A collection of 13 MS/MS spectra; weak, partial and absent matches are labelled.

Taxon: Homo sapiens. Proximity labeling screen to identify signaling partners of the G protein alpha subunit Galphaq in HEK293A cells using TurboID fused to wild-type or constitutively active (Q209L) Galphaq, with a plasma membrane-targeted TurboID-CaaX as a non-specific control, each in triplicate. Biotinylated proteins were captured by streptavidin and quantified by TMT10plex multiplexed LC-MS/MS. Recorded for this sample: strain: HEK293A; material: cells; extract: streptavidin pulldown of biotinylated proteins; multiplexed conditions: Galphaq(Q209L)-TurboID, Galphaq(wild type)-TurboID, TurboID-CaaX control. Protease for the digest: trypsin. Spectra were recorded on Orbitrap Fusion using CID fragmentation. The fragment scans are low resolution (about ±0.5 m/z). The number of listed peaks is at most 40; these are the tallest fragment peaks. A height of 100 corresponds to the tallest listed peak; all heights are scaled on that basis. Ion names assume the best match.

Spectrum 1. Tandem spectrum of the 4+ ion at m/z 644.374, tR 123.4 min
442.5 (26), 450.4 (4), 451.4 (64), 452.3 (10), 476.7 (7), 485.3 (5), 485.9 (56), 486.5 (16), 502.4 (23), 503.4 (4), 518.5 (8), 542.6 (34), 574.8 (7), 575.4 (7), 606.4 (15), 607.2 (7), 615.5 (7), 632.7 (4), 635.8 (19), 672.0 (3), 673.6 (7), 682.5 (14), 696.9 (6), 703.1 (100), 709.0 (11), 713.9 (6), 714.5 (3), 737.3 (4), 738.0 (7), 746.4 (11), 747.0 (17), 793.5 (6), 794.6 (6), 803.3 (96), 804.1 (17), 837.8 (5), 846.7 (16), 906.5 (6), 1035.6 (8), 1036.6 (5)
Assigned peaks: y1 +K[TMTpro] 451.4, y2^2 +K[TMTpro] 442.5, y3^2 +S 485.9, y4^2 +L 542.6, y5^2 +Q 606.4, y7^2 +QS 713.9, b7 793.5, b8 +I 906.5, b9 +E 1035.6, b9^2 518.5, b10^2 +L 574.8, b12^2 +QS 682.5, b13^2 +Q 746.4, b14^2 +L 803.3, b15^2 +S 846.7, b16^3 +K[TMTpro] 709.0, y1+i 452.3, b9+i 1036.6
Likeliest peptide: HGVQELEIELQSQLSK[TMTpro]K[TMTpro]
Probability: 99%

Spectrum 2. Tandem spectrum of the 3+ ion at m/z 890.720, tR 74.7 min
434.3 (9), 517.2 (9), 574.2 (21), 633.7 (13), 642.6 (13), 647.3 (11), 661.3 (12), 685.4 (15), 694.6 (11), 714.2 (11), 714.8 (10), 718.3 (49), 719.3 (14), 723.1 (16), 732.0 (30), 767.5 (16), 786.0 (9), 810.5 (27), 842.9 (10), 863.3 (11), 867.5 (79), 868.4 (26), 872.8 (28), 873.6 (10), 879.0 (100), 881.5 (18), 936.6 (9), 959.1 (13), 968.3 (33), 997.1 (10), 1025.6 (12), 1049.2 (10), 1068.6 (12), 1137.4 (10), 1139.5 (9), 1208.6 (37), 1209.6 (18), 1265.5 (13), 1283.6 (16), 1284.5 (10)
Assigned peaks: y7 517.2, y8 +G 574.2, y9 +S 661.3, y10 +G 718.3, y11 +Y 881.5, y13 +GS 1025.6, y15 +GG 1139.5, y17 +GS 1283.6, y17^2 642.6, y19^2 +SY 767.5, b6 647.3, b7 +Y 810.5, b8 +G 867.5, b12 1137.4, b15^2 +SYG 723.1, b23^2 1049.2, y17-H2O 1265.5, b9-H2O 936.6, b17-H2O^2 786.0, b19-H2O^2 842.9, y12 or b21-H2O^2 968.3, b11 or b24-H2O^2 1068.6, y10+i 719.3, b8+i 868.4, y17+i 1284.5
Likeliest peptide: [TMTpro]-GGGGGGYGSGGS[Dehydrated]SYGSGGGSYGSGGGGGGGR
Probability: 15%
Alternative assignments: [TMTpro]-GGGGGGYGSGGSSYGS[Dehydrated]GGGSYGSGGGGGGGR [10%]; [TMTpro]-GGGGGGYGS[Dehydrated]GGSSYGSGGGSYGSGGGGGGGR [10%]; [TMTpro]-GGGGGGYGSGGSS[Dehydrated]YGSGGGSYGSGGGGGGGR [5%]
These differ only in where the modification sits.

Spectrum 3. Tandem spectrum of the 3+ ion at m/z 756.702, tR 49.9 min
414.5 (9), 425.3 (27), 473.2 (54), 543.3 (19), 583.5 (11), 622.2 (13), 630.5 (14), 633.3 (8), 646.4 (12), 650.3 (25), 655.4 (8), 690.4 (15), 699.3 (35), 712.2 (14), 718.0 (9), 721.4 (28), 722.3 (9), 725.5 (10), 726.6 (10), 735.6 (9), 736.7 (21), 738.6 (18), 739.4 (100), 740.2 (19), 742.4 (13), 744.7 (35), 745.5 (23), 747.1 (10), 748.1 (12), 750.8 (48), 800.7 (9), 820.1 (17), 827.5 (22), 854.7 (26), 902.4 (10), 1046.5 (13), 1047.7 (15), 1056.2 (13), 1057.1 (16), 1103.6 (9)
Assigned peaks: y5 543.3, y9 902.4, y11 +SG 1046.5, y12 +G 1103.6, y15^2 +GQH[Oxidation] 721.4, b3 +[TMTpro]-QSL 633.3, b4 +G 690.4, b5 +H 827.5, b5^2 414.5, b8^2 +GQH[Oxidation] 583.5, b10^2 +GS 655.4, b14^2 820.1, b19^2 1047.7, b10-H2O^2 646.4, b13-H2O^2 747.1, b15-H2O^2 854.7, p-H2O^3 750.8
Likeliest peptide: [TMTpro]-QSLGHGQH[Oxidation]GSGSGQSPSPSR
Probability: 70%

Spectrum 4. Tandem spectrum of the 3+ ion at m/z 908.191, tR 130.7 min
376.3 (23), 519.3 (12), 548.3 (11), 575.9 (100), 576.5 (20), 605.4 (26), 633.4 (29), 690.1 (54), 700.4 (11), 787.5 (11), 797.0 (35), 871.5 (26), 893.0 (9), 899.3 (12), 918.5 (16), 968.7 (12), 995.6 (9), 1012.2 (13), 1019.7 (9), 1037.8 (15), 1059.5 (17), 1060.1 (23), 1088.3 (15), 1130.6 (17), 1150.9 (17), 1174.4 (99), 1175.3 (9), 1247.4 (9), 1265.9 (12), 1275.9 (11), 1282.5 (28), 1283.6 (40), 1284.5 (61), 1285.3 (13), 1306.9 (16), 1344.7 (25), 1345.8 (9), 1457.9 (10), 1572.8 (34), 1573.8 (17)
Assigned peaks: y2 +PK[TMTpro] 548.3, y3 +G 605.4, y4 +K[TMTpro] 1037.8, y4^2 519.3, y5 +L 1150.9, y5^2 575.9, y6 +N[Deamidated] 1265.9, y6^2 633.4, y7^2 +L 690.1, y9^2 +VD 797.0, y12^2 +MPD 968.7, y13^2 +S 1012.2, y16^2 +PNI 1174.4, b1 +[TMTpro]-A 376.3, b4 +PNI 700.4, b5 +S 787.5, b6 +M 918.5, b8 +PD 1130.6, b10 +VD 1344.7, b11 +L 1457.9, b12 +N[Deamidated] 1572.8, b15^2 +LK[TMTpro]G 1088.3, y4-H2O 1019.7, b10+i 1345.8, b12+i 1573.8
Likeliest peptide: [TMTpro]-APNISMPDVDLN[Deamidated]LK[TMTpro]GPK[TMTpro]
Probability: 99%

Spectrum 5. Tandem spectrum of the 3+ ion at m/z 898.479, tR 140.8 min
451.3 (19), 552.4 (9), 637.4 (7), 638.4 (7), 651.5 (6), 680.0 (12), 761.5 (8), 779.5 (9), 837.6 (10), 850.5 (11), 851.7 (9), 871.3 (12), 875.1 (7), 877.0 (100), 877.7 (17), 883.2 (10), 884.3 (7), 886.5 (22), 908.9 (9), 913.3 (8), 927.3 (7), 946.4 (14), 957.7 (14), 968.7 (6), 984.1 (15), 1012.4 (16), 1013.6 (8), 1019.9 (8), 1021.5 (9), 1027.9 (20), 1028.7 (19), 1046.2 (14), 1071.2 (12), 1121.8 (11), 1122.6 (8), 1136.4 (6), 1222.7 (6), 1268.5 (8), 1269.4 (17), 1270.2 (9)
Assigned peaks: y1 +K[TMTpro] 451.3, y2 +T 552.4, y3 +V 651.5, y4 +Q 779.5, y5 +A 850.5, y15^2 1019.9, b6 968.7, b9^2 +LNY 680.0, b14^2 957.7, b15^2 +Q 1021.5, b16^2 +V 1071.2, b17^2 +T 1121.8, y4-H2O 761.5
Likeliest peptide: [TMTpro]-SDM[Oxidation]NTVLNYIFSHAQVTK[TMTpro] via the M+1 peak
Probability: 85%

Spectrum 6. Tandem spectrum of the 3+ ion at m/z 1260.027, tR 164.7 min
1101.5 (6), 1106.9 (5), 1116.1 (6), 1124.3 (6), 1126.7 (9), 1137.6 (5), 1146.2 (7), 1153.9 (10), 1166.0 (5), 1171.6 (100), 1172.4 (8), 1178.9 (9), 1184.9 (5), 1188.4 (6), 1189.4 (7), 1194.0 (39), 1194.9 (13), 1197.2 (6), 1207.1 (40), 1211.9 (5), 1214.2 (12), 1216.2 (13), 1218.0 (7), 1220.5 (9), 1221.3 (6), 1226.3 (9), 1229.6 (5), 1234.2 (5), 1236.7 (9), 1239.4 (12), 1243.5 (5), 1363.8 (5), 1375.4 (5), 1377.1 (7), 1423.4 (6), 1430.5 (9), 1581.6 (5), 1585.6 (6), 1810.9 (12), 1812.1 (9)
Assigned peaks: b20^2 1423.4
Likeliest peptide: [TMTpro]-N[Deamidated]VQALEIELQSQLALK[TMTpro]QSLEASLAETEGR
Probability: 10%
Alternative assignments: [TMTpro]-NVQALEIELQ[Deamidated]SQLALK[TMTpro]QSLEASLAETEGR [10%]; [TMTpro]-NVQALEIELQSQ[Deamidated]LALK[TMTpro]QSLEASLAETEGR [10%]; [TMTpro]-NVQ[Deamidated]ALEIELQSQLALK[TMTpro]QSLEASLAETEGR [5%]
These differ only in where the modification sits.

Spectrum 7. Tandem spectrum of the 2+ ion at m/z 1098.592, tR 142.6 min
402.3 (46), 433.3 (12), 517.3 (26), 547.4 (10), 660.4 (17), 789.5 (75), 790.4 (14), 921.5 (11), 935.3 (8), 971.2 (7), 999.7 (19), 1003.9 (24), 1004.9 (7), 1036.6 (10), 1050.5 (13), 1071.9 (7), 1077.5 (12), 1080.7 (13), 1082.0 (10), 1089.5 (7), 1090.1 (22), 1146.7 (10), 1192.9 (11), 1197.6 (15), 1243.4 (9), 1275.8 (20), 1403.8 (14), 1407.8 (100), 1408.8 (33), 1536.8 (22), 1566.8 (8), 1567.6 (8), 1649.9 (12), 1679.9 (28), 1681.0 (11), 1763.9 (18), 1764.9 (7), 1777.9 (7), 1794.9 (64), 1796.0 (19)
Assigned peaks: y3 +NLR 402.3, y4 +N[Deamidated] 517.3, y7 +QYI 921.5, y8 +E 1050.5, y9 +F 1197.6, y11 +PL 1407.8, y12 +E 1536.8, y13 +L 1649.9, y14 +N 1763.9, b1 +[TMTpro]-Q 433.3, b2 +N 547.4, b3 +L 660.4, b4 +E 789.5, b6 +PL 999.7, b7 +F 1146.7, b8 +E 1275.8, b9 +Q 1403.8, b10 +Y 1566.8, b11 +I 1679.9, b12 +N[Deamidated] 1794.9, b12-NH3 1777.9, p-H2O^2 1089.5, b4+i 790.4, y11+i 1408.8, b10+i 1567.6, b11+i 1681.0, y14+i 1764.9, b12+i 1796.0
Likeliest peptide: [TMTpro]-QNLEPLFEQYIN[Deamidated]NLR
Probability: 99%

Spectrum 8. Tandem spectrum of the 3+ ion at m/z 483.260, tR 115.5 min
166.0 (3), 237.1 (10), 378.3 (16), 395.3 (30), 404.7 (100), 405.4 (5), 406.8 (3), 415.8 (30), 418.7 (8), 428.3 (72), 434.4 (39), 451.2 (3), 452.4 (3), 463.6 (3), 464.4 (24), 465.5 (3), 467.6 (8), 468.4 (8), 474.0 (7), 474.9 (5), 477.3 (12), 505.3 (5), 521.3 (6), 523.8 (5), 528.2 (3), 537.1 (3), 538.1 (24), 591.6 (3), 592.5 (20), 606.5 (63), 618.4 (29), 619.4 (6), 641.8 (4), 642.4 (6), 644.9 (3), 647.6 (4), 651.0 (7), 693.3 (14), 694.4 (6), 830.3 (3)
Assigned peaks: y1 +F 166.0, y2 +A 237.1, y4 +FH 521.3, y6 +GD 693.3, y7 +H 830.3, y7^2 415.8, b2 +[TMTpro]-SL 505.3, b3 +L 618.4, b4^2 +H 378.3, b6^2 +GD 464.4, b7^2 +F 538.1, b8^2 +H 606.5, b8^3 404.7, b9^2 +A 641.8, b9^3 428.3, b3+i 619.4, y6+i 694.4
Likeliest peptide: [TMTpro]-SLLHGDFHAF
Probability: 99%

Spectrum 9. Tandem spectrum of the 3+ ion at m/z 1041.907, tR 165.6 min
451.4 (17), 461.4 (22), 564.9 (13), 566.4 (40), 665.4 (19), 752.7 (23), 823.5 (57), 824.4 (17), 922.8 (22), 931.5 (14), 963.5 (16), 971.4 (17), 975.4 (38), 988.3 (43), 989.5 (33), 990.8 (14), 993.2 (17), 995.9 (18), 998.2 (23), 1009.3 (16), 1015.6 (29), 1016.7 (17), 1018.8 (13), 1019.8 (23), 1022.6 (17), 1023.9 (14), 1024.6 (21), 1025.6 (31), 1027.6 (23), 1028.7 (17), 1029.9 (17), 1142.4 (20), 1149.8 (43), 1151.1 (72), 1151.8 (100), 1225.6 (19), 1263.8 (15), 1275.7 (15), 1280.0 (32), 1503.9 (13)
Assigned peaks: y1 +K[TMTpro] 451.4, y2 +D 566.4, y3 +V 665.4, y5 +SA 823.5, y8 +LNV 1149.8, b2 +[TMTpro]-GV 461.4, b7 1027.6, b8^2 +T 564.9, b9 +F 1275.7, b11 +DI 1503.9, b15^2 931.5, b16^2 +I 988.3, b19^2 +LNV 1151.1, b22^2 +SAV 1280.0, b19-H2O^2 1142.4, y5+i 824.4, b7+i 1028.7
Likeliest peptide: [TMTpro]-GVPQIEVTFDIDAN[Deamidated]GILNVSAVDK[TMTpro]
Probability: 80%

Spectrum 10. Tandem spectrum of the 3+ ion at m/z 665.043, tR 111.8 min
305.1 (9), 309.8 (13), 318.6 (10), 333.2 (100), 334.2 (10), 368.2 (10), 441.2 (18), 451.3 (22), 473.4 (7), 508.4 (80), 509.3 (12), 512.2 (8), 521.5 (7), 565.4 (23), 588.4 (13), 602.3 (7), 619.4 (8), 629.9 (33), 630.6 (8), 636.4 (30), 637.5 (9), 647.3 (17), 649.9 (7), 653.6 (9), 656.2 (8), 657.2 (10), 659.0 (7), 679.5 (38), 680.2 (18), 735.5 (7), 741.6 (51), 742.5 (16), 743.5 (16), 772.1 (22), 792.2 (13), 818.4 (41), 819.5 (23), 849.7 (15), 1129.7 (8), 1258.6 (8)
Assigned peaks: y1 +K[TMTpro] 451.3, y2 +G 508.4, y3 +Q 636.4, y3^2 318.6, y4 +V 735.5, y4^2 368.2, y8^2 588.4, b5 818.4, b8 +PDV 1129.7, b8^2 565.4, b9 +E 1258.6, b9^2 629.9, b10^2 +V 679.5, b12^2 +QG 772.1, y3-NH3 619.4, y6-H2O^2 473.4, p-H2O^3 659.0, y2+i 509.3, y3+i 637.5, b5+i 819.5
Likeliest peptide: [TMTpro]-VDIN[Deamidated]APDVEVQGK[TMTpro]
Probability: 90%

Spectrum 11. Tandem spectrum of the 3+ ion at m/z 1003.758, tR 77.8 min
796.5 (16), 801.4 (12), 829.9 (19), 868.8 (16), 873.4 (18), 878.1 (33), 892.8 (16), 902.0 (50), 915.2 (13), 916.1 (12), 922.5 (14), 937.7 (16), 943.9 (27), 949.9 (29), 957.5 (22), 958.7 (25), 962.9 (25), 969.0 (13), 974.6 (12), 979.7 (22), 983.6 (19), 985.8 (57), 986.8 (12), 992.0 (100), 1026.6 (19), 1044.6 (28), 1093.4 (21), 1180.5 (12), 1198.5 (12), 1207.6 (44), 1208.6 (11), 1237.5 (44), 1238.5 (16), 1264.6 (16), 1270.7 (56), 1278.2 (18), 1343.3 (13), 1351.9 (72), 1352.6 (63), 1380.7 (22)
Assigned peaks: y11 922.5, y14 +GGG 1093.4, y15 +S 1180.5, y16 +G 1237.5, y20^2 801.4, y21^2 +G 829.9, y22^2 +S 873.4, y23^2 +G 902.0, y24^2 +Y 983.6, b8 957.5, b9 +S 1044.6, b10 +Y 1207.6, b11 +G 1264.6, b26^2 1198.5, b28^2 +GS 1270.7, b29^2 +Y 1351.9, b30^2 +G 1380.7, b17-H2O^2 878.1, b29-H2O^2 1343.3, b10+i 1208.6, y16+i 1238.5
Likeliest peptide: [TMTpro]-GSYGSGGSSYGSGGGSYGSGGGGGGHGSYGSGS
Probability: 90%

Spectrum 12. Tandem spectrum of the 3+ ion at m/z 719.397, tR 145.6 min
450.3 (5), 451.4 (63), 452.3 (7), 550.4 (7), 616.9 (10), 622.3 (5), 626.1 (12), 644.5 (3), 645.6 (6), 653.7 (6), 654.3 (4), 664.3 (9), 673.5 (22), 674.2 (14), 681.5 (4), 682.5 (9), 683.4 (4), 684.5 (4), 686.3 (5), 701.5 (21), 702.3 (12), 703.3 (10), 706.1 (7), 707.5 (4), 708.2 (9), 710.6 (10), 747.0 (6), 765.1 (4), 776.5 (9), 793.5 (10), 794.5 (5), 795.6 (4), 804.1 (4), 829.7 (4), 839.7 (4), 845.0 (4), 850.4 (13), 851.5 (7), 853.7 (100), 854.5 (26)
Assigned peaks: none
Likeliest peptide: unknown

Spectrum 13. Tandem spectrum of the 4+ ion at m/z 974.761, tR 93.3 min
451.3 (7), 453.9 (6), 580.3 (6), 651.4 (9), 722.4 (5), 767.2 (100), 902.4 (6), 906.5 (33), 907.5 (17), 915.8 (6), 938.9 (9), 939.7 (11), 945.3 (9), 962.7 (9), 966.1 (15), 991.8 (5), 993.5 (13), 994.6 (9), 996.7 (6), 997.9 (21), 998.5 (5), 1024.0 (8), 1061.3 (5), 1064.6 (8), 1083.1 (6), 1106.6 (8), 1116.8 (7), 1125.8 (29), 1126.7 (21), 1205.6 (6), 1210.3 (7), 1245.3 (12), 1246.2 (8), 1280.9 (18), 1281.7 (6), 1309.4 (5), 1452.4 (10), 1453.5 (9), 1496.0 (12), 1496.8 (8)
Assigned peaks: y1 +K[TMTpro] 451.3, y2 +E 580.3, y3 +A 651.4, y4 +A 722.4, y6 +PS 906.5, y6^2 453.9, y7 +S 993.5, y8 +A 1064.6, b9 1205.6, b14^2 996.7, b15^2 +E 1061.3, b16^2 +E 1125.8, b19^2 +PAA 1245.3, b20^2 +A 1280.9, b21^2 +G 1309.4, b25^2 1452.4, b26^2 +S 1496.0, b16-H2O^2 1116.8, y6+i 907.5, y7+i 994.6
Likeliest peptide: [TMTpro]-EELQAN[Deamidated]GSAPAADK[TMTpro]EEPAAAGSGAASPSAAEK[TMTpro]
Probability: 75%
Alternative assignments: [TMTpro]-EELQ[Deamidated]ANGSAPAADK[TMTpro]EEPAAAGSGAASPSAAEK[TMTpro] [5%]
These differ only in where the modification sits.